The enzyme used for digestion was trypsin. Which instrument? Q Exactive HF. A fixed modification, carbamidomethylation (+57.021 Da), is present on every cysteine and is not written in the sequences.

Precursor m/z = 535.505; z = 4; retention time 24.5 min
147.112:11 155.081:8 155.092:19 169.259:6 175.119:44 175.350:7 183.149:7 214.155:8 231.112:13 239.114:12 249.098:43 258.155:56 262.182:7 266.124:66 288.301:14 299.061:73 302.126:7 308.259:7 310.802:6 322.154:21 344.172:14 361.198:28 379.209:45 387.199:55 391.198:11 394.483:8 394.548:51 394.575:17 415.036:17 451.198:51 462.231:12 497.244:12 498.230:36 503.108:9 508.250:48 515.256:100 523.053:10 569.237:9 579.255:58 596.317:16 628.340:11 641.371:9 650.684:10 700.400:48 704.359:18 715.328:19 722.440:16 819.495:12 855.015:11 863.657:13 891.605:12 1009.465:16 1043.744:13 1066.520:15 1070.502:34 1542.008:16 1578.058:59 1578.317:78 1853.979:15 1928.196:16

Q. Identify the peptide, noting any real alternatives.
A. HQLEAQSNTHEATIQEM[Oxidation]R
Confidence: 0.90

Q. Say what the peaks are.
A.
y1: 175.12
b2-NH3: 249.10
y2-CH4SO: 258.16
b2: 266.12
y2: 322.15
b3-H2O: 361.20
b3: 379.21
y3-CH4SO: 387.20
y3: 451.20
b4: 508.25
y4-CH4SO: 515.26
y4: 579.26
y5-CH4SO: 628.34
b13-H2O++: 715.33
b9: 1009.47
y9-CH4SO: 1066.52

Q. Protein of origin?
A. Paramyosin (A0A3Q0KFC9), residues 1186 to 1203; number of other genes with the same peptide: 1.

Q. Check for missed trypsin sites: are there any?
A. Missed cleavages: none.

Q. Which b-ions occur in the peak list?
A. b2, b3, b4 and b9.

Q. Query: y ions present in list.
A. y1, y2, y3 and y4.